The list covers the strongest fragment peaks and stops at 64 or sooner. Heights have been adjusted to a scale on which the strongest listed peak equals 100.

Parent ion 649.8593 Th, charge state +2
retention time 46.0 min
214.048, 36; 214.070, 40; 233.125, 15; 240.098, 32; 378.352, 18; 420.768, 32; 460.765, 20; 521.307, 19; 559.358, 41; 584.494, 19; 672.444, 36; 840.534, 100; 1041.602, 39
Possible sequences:
1) EQSNPALAIK[+72.0211]R	30%
Observed mass: 1297.704 Da
Annotated peaks:
b2-H2O+ 240.098
y7++ 420.768
y9++ 521.307
y4+ 559.358
y5+ 672.444
y7+ 840.534
y9+ 1041.602

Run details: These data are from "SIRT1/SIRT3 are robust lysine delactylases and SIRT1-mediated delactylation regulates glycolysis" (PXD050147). The sample originates from Homo sapiens. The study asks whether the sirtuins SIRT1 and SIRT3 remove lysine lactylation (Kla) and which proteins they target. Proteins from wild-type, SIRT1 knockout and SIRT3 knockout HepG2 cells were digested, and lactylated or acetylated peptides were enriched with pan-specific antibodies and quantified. Sample conditions: strain: HepG2; material: cells; health: hepatoblastoma; genotype: wild type; extract: lysine lactylation peptide enrichment (pan anti-Kla). The digestion used trypsin. MS2 spectra: HCD, acquired on Q Exactive HF.